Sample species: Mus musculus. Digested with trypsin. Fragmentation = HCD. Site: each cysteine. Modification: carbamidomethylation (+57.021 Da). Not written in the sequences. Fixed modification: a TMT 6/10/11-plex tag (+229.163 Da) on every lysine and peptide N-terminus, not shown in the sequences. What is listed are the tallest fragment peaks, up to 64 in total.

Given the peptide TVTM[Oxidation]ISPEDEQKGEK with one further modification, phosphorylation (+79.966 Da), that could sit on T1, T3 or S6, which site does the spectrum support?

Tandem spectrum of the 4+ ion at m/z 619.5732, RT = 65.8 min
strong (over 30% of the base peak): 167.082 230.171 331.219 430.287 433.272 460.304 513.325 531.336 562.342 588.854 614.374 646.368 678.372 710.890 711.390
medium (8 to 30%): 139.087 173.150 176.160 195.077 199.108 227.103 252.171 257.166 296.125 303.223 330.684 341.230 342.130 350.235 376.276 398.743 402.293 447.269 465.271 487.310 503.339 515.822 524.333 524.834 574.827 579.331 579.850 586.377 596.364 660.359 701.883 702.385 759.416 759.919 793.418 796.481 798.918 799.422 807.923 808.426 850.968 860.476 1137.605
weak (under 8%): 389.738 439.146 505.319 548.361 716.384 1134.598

Localization to S6 is in line with b3 at 531.336 and b4 at 678.372; localization to T3 is not. The evidence from b2 at 430.287, b3 at 531.336 and b4 at 678.372 fits S6 and not T1. S6 is the modified position, so the peptide reads TVTM[Oxidation]IS[Phospho]PEDEQKGEK.

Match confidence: 98%
Peak assignments: 199.108 (int(PE-CO)); 227.103 (int(PE)); 230.171 (tag ion); 303.223 (a1); 331.219 (b1); 342.130 (int(PED)); 376.276 (y1); 402.293 (a2); 430.287 (b2); 460.304 (y4^2+); 487.310 (y2-H2O); 503.339 (a3); 505.319 (y2); 513.325 (b3-H2O); 515.822 (y5-NH3^2+); 524.333 (y5^2+); 531.336 (b3); 562.342 (y3); 579.850 (y6-H2O^2+); 588.854 (y6^2+); 614.374 (b4-CH4SO); 646.368 (y7^2+); 660.359 (b4-H2O); 678.372 (b4); 701.883 (y8-H2O^2+); 702.385 (y8-H2O^2+ M+1); 710.890 (y8^2+); 711.390 (y8^2+ M+1); 759.416 (y9^2+); 759.919 (y9^2+ M+1); 860.476 (b6-H3PO4)